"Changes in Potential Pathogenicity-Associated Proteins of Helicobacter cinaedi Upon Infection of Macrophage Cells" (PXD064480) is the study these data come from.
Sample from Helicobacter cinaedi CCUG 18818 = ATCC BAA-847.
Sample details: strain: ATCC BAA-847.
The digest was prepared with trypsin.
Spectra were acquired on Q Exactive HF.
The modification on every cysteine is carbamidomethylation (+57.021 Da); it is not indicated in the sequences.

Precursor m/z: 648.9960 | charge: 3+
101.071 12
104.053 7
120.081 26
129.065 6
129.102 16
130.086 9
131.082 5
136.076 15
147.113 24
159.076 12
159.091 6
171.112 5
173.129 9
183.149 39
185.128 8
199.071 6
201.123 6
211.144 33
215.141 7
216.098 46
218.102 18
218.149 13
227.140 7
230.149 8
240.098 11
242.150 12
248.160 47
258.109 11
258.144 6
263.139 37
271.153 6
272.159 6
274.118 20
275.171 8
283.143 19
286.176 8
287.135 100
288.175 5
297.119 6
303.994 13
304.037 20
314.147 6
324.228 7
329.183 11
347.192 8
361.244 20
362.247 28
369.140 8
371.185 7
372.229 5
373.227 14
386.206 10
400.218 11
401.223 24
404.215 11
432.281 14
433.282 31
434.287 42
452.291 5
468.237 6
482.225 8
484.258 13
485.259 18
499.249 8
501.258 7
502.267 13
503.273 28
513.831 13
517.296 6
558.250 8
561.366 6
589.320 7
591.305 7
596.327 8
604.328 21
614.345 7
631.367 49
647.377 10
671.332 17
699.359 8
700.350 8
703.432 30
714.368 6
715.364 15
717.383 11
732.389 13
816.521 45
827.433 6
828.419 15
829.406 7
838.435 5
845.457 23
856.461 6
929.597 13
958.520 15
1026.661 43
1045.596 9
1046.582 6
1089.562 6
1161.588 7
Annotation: 147.113 y1 +K; 275.171 y2 +Q; 404.215 y3 +E; 517.296 y4 +I; 604.328 y5 +S; 732.389 y6 +Q; 845.457 y7 +L; 1045.596 y9 +SL; 129.102 y1-H2O; 130.086 y1-NH3; 258.144 y2-NH3; 386.206 y3-H2O; 714.368 y6-H2O; 715.364 y6-NH3; 283.143 a2; 101.071 imm. Q; 120.081 imm. F; 136.076 imm. Y
Possible identities:
  FYQGQFESLLQSIEQK (confidence 90%)
Mods: none | Formula: C89H133N21O28 | Monoisotopic mass: 1943.9629 Da | Mass error: +1.7 ppm | Backbone bonds with an ion: 8 of 15 | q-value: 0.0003 | From protein: Invasion antigen B (ciaB, A0AAI8MMN6) | Location: 107-122 | Precursor neutral mass: 1943.966 Da | Residues whose order the peaks leave open: F1-E7, S8-L9